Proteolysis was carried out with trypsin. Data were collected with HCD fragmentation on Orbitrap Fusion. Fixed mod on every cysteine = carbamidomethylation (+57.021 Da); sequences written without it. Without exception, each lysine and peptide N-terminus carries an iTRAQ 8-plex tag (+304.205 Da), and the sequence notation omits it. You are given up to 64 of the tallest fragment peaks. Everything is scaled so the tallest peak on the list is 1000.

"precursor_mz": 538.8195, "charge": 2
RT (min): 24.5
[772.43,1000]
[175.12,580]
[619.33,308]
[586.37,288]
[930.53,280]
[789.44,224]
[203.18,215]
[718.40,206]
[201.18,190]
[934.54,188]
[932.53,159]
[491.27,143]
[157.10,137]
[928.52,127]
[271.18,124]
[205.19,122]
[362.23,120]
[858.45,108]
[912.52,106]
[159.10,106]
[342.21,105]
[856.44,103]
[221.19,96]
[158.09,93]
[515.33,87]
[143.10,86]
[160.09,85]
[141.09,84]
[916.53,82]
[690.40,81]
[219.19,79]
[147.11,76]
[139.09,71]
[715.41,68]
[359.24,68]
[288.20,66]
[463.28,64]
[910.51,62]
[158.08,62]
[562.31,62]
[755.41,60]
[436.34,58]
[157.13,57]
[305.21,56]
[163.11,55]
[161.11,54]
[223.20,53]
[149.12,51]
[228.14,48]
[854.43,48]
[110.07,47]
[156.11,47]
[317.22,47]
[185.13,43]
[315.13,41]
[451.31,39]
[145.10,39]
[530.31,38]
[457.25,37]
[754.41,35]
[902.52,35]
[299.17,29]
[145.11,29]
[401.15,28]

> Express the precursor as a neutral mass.
1075.624 Da, from (m/z − 1.00728) × 2.

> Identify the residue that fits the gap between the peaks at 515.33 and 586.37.
The gap comes to 71.04. The residue that fits is alanine (A), residue mass 71.04.

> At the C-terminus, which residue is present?
R, arginine.

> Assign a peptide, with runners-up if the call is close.
#1 GEAGVALR, probability 0.99

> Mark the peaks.
- y1, 175.12
- y2, 288.20
- y3, 359.24
- y5, 515.33
- y6, 586.37
- y7, 715.41
- b2, 491.27
- b3, 562.31
- b4, 619.33
- b5, 718.40
- b6, 789.44
- b7, 902.52
- y1-NH3, 158.09
- y2-NH3, 271.18
- y3-NH3, 342.21
- a2, 463.28
- a5, 690.40
- parent-NH3^2, 530.31
- internal AGV, 228.14
- internal AGVA, 299.17

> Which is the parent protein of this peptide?
Tripartite motif-containing protein 72 (MG53, A0A1W6R2B4), residues 199 to 206; it is shared, with other genes numbering 6.

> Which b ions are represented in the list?
b2, b3, b4, b5, b6 and b7.

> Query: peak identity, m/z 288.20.
That peak, m/z 288.20, is y2: the last 2 residues (LR), charge 1+.